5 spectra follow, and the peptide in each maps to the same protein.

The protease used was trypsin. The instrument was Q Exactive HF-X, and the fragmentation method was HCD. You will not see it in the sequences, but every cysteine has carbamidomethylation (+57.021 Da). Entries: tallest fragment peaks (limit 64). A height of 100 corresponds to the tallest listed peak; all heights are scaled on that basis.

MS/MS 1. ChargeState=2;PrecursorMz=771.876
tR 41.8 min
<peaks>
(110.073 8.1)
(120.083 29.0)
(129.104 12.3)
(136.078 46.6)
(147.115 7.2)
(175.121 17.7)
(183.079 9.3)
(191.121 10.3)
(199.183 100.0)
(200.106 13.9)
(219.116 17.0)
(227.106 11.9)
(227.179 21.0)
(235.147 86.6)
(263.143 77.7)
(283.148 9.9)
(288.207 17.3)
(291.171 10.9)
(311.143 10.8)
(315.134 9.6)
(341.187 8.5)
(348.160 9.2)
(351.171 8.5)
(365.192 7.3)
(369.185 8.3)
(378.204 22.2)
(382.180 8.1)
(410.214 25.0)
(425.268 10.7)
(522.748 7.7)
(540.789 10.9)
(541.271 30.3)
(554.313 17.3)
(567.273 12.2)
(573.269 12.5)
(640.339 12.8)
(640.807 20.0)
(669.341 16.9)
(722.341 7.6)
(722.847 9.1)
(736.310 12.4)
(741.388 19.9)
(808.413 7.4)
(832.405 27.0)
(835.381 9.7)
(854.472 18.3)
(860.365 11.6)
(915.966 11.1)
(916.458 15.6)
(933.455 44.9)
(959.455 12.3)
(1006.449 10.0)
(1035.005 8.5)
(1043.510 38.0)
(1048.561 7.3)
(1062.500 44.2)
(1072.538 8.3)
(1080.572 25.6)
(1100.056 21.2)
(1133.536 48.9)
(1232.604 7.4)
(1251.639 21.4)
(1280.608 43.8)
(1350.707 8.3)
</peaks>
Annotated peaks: 175.121: y1 +R, 288.207: y2 +L, 425.268: y3 +H, 554.313: y4 +E, 669.341: y5 +D, 832.405: y6 +Y, 933.455: y7 +T, 1062.500: y8 +E, 1133.536: y9 +A, 567.273: y9^2+, 1280.608: y10 +F, 640.807: y10^2+, 722.341: y11^2+ +Y, 263.143: b2 +VY, 410.214: b3 +F, 522.748: y8-18^2+, 235.147: a2, 191.121: int FA-28, 219.116: int FA, 283.148: int YF-28, 311.143: int YF, 348.160: int FAE, 382.180: int YFA, 110.073: H immonium, 120.083: F immonium, 136.078: Y immonium, 722.847: y11^2+ iso1
Leading candidate: VYFAETYDEHLR [99%]

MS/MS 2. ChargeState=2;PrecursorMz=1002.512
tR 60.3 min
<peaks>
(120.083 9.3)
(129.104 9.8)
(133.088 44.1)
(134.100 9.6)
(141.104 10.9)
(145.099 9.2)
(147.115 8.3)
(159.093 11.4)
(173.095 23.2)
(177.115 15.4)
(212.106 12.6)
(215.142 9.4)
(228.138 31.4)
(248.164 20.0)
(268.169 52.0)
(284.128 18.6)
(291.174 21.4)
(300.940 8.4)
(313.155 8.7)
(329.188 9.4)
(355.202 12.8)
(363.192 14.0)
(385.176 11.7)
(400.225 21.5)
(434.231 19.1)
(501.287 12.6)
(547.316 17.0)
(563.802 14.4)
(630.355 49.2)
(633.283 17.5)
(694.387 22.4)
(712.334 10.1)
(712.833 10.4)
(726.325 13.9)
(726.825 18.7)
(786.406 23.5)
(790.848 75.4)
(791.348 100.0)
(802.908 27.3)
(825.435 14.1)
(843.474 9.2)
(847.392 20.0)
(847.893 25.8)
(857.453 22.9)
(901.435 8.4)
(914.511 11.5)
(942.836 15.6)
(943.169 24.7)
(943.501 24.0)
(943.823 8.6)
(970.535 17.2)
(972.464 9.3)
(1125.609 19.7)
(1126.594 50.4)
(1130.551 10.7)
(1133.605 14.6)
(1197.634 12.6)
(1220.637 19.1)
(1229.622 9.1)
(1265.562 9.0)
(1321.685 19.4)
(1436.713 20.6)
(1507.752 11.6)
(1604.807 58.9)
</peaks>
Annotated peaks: 147.115: y1 +K, 248.164: y2 +T, 363.192: y3 +D, 434.231: y4 +A, 547.316: y5 +L, 694.387: y6 +F, 857.453: y7 +Y, 970.535: y8 +L, 1133.605: y9 +Y, 1220.637: y10 +S, 1321.685: y11 +T, 1436.713: y12 +D, 1507.752: y13 +A, 1604.807: y14 +P, 802.908: y14^2+, 173.095: b2 +AT, 400.225: b4 +LN, 129.104: y1-18, 268.169: b3-18, 1130.551: b11-17, 145.099: a2, 284.128: int PAD, 329.188: int TLN, 385.176: int PADT, 120.083: F immonium
Leading candidate: ATLNPADTSYLYFLADTK [99%]

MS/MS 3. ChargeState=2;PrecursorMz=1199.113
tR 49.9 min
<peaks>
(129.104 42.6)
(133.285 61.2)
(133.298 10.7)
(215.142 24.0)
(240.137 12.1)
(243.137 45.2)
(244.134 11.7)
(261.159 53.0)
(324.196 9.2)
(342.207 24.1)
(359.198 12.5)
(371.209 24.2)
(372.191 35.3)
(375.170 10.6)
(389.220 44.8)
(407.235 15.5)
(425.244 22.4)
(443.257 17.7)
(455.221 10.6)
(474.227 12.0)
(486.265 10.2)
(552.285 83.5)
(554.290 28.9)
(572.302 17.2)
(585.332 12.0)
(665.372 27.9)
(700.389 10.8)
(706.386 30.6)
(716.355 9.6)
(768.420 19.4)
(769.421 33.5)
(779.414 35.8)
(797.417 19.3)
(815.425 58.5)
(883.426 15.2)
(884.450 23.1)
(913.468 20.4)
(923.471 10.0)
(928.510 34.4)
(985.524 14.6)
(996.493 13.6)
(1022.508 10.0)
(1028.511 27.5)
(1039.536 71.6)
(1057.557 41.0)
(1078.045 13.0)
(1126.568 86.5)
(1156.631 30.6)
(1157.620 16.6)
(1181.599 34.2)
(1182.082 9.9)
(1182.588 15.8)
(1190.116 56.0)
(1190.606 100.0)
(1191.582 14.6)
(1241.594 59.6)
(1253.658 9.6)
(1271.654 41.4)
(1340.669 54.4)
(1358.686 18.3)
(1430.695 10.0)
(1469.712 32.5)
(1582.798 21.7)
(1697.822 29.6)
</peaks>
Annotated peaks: 261.159: y2 +NK, 389.220: y3 +Q, 552.285: y4 +Y, 665.372: y5 +L, 779.414: y6 +N, 1039.536: y8 +PY, 1126.568: y9 +S, 1241.594: y10 +D, 1340.669: y11 +V, 1469.712: y12 +E, 1582.798: y13 +L, 1697.822: y14 +D, 913.468: y15^2+ +K, 1028.511: y17^2+ +TE, 1078.045: y18^2+ +V, 243.137: b2 +EL, 342.207: b3 +V, 443.257: b4 +T, 572.302: b5 +E, 815.425: b7 +KD, 928.510: b8 +L, 1057.557: b9 +E, 1156.631: b10 +V, 1271.654: b11 +D, 1358.686: b12 +S, 923.471: b16^2+, 129.104: y1-18, 244.134: y2-17, 371.209: y3-18, 372.191: y3-17, 1022.508: y8-17, 324.196: b3-18, 425.244: b4-18, 554.290: b5-18, 797.417: b7-18, 996.493: b17-17^2+, 215.142: a2, 1190.116: prec-18^2+, 1190.606: prec-17^2+, 359.198: int TEK, 375.170: int PYN, 474.227: int TEKD, 486.265: int EKDL
Leading candidate: ELVTEKDLEVDSPYNLYQNK [99%]

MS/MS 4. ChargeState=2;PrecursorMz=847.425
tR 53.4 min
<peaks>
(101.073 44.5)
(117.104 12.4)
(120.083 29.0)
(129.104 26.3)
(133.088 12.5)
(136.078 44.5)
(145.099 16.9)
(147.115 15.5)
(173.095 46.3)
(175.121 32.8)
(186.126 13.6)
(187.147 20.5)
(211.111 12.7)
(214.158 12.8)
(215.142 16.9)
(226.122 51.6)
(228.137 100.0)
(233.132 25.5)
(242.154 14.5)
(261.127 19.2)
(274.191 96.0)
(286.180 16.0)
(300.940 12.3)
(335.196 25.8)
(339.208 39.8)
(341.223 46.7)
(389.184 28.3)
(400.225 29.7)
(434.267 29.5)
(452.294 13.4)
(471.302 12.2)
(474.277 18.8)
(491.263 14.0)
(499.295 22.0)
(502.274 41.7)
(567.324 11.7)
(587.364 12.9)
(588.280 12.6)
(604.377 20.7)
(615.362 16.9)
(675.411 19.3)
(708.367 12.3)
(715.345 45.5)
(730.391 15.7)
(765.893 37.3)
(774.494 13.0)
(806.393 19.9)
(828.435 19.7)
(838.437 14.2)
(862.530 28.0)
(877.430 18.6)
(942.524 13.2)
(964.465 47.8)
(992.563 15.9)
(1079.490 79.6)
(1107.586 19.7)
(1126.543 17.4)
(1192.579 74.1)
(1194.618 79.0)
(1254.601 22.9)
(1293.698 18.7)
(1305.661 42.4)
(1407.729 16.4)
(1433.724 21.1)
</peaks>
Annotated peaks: 175.121: y1 +R, 274.191: y2 +V, 806.393: y7, 877.430: y8 +A, 964.465: y9 +S, 1079.490: y10 +D, 1192.579: y11 +L, 1305.661: y12 +L, 1433.724: y13 +Q, 765.893: y14^2+ +P, 261.127: b2 +YP, 389.184: b3 +Q, 502.274: b4 +L, 615.362: b5 +L, 730.391: b6 +D, 588.280: y11-17^2+, 708.367: y13-18^2+, 233.132: a2, 474.277: a4, 587.364: a5, 339.208: int PQL, 452.294: int PQLL, 567.324: int PQLLD, 101.073: Q immonium, 136.078: Y immonium
Leading candidate: YPQLLDSAMNATDVR [99%]

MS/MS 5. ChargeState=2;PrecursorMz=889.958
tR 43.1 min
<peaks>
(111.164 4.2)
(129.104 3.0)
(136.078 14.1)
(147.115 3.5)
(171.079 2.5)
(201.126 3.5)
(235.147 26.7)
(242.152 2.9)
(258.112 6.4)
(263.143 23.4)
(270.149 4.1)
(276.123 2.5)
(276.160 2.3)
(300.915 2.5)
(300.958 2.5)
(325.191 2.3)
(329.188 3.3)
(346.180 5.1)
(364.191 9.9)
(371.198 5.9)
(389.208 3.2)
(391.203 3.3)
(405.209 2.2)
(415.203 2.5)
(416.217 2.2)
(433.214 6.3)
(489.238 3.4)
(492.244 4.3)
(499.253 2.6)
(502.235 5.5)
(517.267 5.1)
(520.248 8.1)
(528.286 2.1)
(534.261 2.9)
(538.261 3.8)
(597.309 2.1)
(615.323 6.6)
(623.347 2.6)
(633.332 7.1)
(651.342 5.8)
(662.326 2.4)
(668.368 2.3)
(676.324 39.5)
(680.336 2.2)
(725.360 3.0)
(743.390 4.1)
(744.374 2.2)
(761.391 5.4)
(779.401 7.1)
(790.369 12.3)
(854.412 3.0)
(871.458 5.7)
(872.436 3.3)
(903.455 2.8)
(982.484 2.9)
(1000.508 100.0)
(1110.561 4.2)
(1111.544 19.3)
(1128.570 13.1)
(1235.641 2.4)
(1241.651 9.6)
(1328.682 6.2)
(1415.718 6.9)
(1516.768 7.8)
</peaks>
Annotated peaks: 147.115: y1 +K, 276.160: y2 +E, 405.209: y3 +E, 676.324: y6 +PSS, 790.369: y7 +N, 903.455: y8 +L, 1000.508: y9 +P, 1128.570: y10 +Q, 1241.651: y11 +L, 1328.682: y12 +S, 1415.718: y13 +S, 1516.768: y14 +T, 263.143: b2 +YV, 364.191: b3 +T, 538.261: b5 +SS, 651.342: b6 +L, 779.401: b7 +Q, 129.104: y1-18, 492.244: y9-17^2+, 1110.561: y10-18, 1111.544: y10-17, 346.180: b3-18, 433.214: b4-18, 520.248: b5-18, 633.332: b6-18, 761.391: b7-18, 235.147: a2, 623.347: a6, 201.126: int VT, 242.152: int LQ, 258.112: int TSS-18, 276.123: int TSS, 325.191: int PLN, 329.188: int SLQ, 389.208: int TSSL, 416.217: int SSLQ, 136.078: Y immonium
Leading candidate: YVTSSLQPLNPSSEEK [99%]

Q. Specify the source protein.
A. Endolytic murein transglycosylase (mltG, A0A7Z8CXL3, Carnobacterium divergens).

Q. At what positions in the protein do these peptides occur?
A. YVTSSLQPLNPSSEEK (58-73), YPQLLDSAMNATDVR (193-207), ELVTEKDLEVDSPYNLYQNK (308-327), ATLNPADTSYLYFLADTK (344-361), VYFAETYDEHLR (365-376).

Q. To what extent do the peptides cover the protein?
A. 21% of the sequence (81 out of 383 residues).